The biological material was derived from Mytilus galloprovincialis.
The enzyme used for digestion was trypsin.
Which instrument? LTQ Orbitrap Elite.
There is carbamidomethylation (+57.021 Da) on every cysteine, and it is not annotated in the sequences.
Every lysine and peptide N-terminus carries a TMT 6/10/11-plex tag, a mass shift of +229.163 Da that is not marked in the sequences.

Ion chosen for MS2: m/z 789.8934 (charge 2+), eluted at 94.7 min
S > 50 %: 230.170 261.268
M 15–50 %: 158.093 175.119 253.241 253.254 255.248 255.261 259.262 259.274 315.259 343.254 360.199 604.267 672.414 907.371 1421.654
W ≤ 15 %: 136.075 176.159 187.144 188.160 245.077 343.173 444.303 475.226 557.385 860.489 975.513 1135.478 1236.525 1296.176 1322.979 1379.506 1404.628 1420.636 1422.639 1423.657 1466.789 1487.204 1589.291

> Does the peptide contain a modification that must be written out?
No.

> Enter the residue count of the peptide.
Residue count: 12.

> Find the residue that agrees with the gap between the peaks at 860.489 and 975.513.
The spacing comes out at 115.024. That corresponds to aspartate (D), residue mass 115.027.

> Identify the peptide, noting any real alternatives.
ITLDTSDEDNAR
Conf.: firm

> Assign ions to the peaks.
* 175.119 = y1
* 360.199 = y3
* 475.226 = y4
* 604.267 = y5
* 907.371 = y8
* 1135.478 = y10
* 1236.525 = y11
* 343.254 = b1
* 444.303 = b2
* 557.385 = b3
* 672.414 = b4
* 860.489 = b6
* 975.513 = b7
* 158.093 = y1-17
* 343.173 = y3-17
* 315.259 = a1
* 230.170 = whole tag

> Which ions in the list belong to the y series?
y1, y3, y4, y5, y8, y10 and y11.